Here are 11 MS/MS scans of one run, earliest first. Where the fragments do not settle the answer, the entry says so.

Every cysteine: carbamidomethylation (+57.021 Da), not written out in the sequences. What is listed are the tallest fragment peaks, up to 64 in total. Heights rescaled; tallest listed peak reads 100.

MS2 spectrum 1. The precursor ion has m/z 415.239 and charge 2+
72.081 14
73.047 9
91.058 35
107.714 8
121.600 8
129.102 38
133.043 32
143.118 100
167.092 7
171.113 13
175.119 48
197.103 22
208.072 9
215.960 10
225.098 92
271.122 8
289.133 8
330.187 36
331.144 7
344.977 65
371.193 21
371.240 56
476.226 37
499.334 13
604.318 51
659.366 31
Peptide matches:
1. AVCKPVR - probable
Fragment ions:
- y1, 175.119
- y3, 371.240
- y4, 499.334
- y5, 659.366
- y5++, 330.187
- b2, 171.113
- b3, 331.144
- a2, 143.118
- internal CK, 289.133
- imm. V, 72.081
- imm. C(cam), 133.043

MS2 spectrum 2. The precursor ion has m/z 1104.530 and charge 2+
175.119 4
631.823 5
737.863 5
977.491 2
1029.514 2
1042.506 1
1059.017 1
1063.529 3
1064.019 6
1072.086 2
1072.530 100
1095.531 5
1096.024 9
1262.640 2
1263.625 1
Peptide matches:
1. IVSSAM(+15.99)EPDREYHFGQAVR - uncertain
Fragment ions:
- y1, 175.119
- y8, 977.491
- y10, 1262.640
- y10++, 631.823
- y12++, 737.863
- p-CH4SO++, 1072.530
- p-H2O++, 1095.531
- p-NH3++, 1096.024

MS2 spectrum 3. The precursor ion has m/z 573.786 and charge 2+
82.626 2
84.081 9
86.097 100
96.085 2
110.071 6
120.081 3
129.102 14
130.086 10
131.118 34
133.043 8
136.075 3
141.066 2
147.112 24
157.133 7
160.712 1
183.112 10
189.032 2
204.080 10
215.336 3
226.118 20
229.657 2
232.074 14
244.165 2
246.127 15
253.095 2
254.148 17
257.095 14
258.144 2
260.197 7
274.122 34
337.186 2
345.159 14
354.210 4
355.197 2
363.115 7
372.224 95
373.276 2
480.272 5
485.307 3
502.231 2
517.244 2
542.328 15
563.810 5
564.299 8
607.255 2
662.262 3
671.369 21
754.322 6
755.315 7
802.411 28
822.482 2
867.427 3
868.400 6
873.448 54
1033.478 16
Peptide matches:
1. ICAMEGLPQK - secure
Fragment ions:
- y1, 147.112
- y3, 372.224
- y4, 485.307
- y5, 542.328
- y6, 671.369
- y7, 802.411
- y8, 873.448
- y9, 1033.478
- y9++, 517.244
- b2, 274.122
- b3, 345.159
- b6, 662.262
- y1-H2O, 129.102
- y1-NH3, 130.086
- y2-NH3, 258.144
- y3-H2O, 354.210
- y3-NH3, 355.197
- a2, 246.127
- internal CA-CO, 204.080
- internal PQ, 226.118
- internal CA, 232.074
- internal CAM, 363.115
- imm. K-NH3, 84.081
- imm. L/I, 86.097
- imm. C(cam), 133.043

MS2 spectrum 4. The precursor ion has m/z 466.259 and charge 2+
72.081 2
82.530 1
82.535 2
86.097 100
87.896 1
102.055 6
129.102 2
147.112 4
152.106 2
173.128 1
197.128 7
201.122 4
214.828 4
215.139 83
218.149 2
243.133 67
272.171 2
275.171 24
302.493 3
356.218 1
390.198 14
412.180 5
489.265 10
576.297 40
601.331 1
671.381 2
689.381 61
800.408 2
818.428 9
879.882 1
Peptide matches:
1. LELSVDGAK - secure
Fragment ions:
- y1, 147.112
- y2, 218.149
- y3, 275.171
- y4, 390.198
- y5, 489.265
- y6, 576.297
- y7, 689.381
- y8, 818.428
- b2, 243.133
- b3, 356.218
- y1-H2O, 129.102
- y2-NH3, 201.122
- y8-H2O, 800.408
- a2, 215.139
- imm. V, 72.081
- imm. L/I, 86.097
- imm. E, 102.055

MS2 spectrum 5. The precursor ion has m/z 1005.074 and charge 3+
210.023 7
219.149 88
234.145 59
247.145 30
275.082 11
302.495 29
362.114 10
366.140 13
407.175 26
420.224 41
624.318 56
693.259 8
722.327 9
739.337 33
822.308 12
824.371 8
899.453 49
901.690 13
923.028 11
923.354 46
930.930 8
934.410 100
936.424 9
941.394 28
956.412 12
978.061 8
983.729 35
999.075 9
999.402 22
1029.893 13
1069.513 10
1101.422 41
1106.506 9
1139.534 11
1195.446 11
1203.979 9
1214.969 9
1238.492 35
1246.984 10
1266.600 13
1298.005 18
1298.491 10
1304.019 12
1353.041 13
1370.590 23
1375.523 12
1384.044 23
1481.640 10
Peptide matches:
1. FVCNSGYKIEGDEEM(+15.99)HCSDDGFWSK - secure
Fragment ions:
- y2, 234.145
- y3, 420.224
- y5, 624.318
- y6, 739.337
- y8, 941.394
- y9, 1101.422
- y10, 1238.492
- y11++, 693.259
- y13++, 822.308
- y21++, 1246.984
- y22++, 1304.019
- y23++, 1384.044
- y23+++, 923.028
- b2, 247.145
- b3, 407.175
- b8, 956.412
- b9, 1069.513
- b12, 1370.590
- b20++, 1195.446
- y6-NH3, 722.327
- y23-NH3++, 1375.523
- b13-H2O, 1481.640
- b21-H2O++, 1214.969
- a2, 219.149
- p-H2O+++, 999.075
- p-NH3+++, 999.402
- internal CN, 275.082
- internal CNS, 362.114

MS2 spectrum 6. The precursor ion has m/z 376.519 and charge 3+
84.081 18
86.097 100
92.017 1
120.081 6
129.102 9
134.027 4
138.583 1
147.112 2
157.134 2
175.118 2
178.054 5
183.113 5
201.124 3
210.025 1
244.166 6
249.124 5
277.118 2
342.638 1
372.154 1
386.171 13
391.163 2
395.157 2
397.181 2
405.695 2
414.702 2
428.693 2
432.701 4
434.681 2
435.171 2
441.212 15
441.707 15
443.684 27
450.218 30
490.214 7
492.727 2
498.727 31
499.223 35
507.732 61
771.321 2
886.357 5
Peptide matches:
1. LKDMNYSEK - probable
Fragment ions:
- y1, 147.112
- y2++, 138.583
- y6++, 386.171
- y7, 886.357
- y7++, 443.684
- y8++, 507.732
- y1-H2O, 129.102
- y7-H2O++, 434.681
- y7-NH3++, 435.171
- y8-H2O++, 498.727
- y8-NH3++, 499.223
- imm. K-NH3, 84.081
- imm. L/I, 86.097

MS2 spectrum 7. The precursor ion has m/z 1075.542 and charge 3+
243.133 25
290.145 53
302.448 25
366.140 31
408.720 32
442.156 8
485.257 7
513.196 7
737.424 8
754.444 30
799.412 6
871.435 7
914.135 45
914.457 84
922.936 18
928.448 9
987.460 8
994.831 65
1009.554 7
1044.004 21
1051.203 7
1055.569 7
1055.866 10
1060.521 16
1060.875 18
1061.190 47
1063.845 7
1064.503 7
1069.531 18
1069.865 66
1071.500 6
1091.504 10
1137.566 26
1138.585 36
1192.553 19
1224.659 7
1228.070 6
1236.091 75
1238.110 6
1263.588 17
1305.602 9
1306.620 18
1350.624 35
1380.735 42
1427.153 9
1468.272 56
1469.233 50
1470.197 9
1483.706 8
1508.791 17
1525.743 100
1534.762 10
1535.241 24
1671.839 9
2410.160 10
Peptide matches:
1. LELELRPTGEIEQYSVSATYELQREDR - probable
Fragment ions:
- y2, 290.145
- y6++, 408.720
- y15++, 922.936
- y16++, 987.460
- y17++, 1044.004
- y21++, 1236.091
- y25+++, 994.831
- b2, 243.133
- b4, 485.257
- b6, 754.444
- b9, 1009.554
- b12, 1380.735
- b13, 1508.791
- b14, 1671.839
- b26++, 1525.743
- y6-NH3, 799.412
- y7-NH3, 928.448
- y8-NH3, 1091.504
- y9-NH3, 1192.553
- y10-NH3, 1263.588
- y11-NH3, 1350.624
- b6-NH3, 737.424
- b15-NH3++, 871.435
- p-H2O+++, 1069.531
- p-NH3+++, 1069.865

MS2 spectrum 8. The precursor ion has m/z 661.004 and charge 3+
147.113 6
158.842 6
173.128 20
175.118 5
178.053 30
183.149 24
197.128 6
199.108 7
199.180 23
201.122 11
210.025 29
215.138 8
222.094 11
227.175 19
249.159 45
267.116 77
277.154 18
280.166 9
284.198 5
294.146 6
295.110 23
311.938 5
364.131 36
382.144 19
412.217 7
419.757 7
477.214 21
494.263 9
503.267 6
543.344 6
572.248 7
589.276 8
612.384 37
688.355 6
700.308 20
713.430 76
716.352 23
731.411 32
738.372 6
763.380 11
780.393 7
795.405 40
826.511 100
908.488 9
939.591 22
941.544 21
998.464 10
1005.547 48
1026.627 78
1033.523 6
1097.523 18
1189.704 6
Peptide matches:
1. IYPTVNCQPLGMISLM(+15.99)K - secure
Fragment ions:
- y1, 147.113
- y2, 294.146
- y4, 494.263
- y6, 738.372
- y7, 795.405
- y8, 908.488
- y9, 1005.547
- y9++, 503.267
- b2, 277.154
- b6, 688.355
- y5-CH4SO, 543.344
- y7-CH4SO, 731.411
- y9-CH4SO, 941.544
- a2, 249.159

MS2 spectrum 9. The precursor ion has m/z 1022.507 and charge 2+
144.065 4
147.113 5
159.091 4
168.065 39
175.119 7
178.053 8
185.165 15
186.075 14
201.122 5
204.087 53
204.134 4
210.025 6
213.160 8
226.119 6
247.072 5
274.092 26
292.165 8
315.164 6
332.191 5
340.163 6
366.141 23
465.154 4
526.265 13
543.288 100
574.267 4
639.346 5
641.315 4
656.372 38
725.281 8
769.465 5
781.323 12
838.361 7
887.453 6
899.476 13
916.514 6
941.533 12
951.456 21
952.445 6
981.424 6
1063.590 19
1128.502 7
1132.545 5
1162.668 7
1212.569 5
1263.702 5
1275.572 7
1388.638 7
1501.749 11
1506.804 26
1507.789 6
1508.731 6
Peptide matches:
1. MDYKGDATVFFILPNQGK - probable
Fragment ions:
- y1, 147.113
- y2, 204.134
- y3, 332.191
- y5, 543.288
- y6, 656.372
- y7, 769.465
- y8, 916.514
- y9, 1063.590
- y10, 1162.668
- y11, 1263.702
- y14, 1506.804
- y16++, 899.476
- b2, 247.072
- b7, 781.323
- b9, 981.424
- b10, 1128.502
- b11, 1275.572
- b12, 1388.638
- b13, 1501.749
- y3-NH3, 315.164
- y5-NH3, 526.265
- y6-NH3, 639.346
- internal TV, 201.122
- internal YK, 292.165
- internal PNQ, 340.163

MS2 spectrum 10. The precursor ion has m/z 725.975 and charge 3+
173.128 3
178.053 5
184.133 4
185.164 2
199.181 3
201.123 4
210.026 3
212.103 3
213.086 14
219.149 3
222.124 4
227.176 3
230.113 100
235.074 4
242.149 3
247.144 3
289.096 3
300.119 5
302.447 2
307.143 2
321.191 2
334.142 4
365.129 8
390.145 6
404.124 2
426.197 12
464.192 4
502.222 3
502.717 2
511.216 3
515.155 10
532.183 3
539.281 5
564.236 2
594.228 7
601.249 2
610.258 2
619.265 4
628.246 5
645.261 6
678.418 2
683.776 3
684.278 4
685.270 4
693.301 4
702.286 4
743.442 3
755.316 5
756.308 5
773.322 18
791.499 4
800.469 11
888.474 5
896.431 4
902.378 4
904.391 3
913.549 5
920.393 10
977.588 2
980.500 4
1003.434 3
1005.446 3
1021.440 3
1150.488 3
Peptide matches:
1. QCQDLGAFTESM(+15.99)VVFGCPN - secure
Fragment ions:
- y2, 230.113
- y3, 390.145
- y5, 594.228
- y6, 693.301
- b2, 289.096
- b4, 532.183
- b5, 645.261
- b6, 702.286
- b7, 773.322
- b8, 920.393
- b9, 1021.440
- b10, 1150.488
- y2-H2O, 212.103
- y2-NH3, 213.086
- b4-NH3, 515.155
- b5-NH3, 628.246
- b6-H2O, 684.278
- b7-H2O, 755.316
- b8-H2O, 902.378
- b9-H2O, 1003.434
- internal VF-CO, 219.149
- internal SM(+15.99), 235.074
- internal LGA, 242.149
- internal VF, 247.144
- internal SM(+15.99)V, 334.142
- internal FGC, 365.129
- internal CQD, 404.124
- internal VFGC, 464.192

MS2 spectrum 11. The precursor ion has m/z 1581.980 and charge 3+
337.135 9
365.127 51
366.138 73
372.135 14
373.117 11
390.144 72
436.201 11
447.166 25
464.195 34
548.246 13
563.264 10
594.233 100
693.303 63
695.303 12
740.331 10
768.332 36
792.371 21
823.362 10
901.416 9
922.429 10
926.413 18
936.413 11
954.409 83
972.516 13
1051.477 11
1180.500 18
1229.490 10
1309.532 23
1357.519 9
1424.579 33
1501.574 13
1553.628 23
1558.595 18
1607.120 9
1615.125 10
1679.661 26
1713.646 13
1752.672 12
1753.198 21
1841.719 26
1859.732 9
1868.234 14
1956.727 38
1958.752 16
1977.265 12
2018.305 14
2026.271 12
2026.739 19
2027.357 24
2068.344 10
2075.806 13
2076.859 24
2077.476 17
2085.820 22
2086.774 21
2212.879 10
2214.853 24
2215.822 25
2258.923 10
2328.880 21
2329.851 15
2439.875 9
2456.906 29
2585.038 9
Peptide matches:
1. DTWVEHWPEEDECQDEENQKQCQDLGAFTESMVVFGCPN - probable
Fragment ions:
- y3, 390.144
- y4, 447.166
- y5, 594.233
- y6, 693.303
- y7, 792.371
- b6, 768.332
- b7, 954.409
- b8, 1051.477
- b9, 1180.500
- b10, 1309.532
- b11, 1424.579
- b12, 1553.628
- b13, 1713.646
- b14, 1841.719
- b15, 1956.727
- b17, 2214.853
- b18, 2328.880
- b19, 2456.906
- b20, 2585.038
- b24++, 1558.595
- b25++, 1615.125
- b28++, 1752.672
- y3-H2O, 372.135
- y3-NH3, 373.117
- b7-H2O, 936.413
- b19-NH3, 2439.875
- a6, 740.331
- a7, 926.413
- internal FGC, 365.127
- internal VFGC, 464.195

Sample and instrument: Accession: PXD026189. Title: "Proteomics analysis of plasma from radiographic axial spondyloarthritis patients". Sample organism: Homo sapiens. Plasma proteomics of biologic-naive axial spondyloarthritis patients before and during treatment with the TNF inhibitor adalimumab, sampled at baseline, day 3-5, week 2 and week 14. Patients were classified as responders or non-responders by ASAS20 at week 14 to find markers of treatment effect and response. Experimental condition: material: depleted plasma; time: baseline; treatment: none (pre-treatment); clinical group: axial spondyloarthritis, non-responder. Proteins were cut into peptides with trypsin. Measurements were performed with Q Exactive HF as the instrument.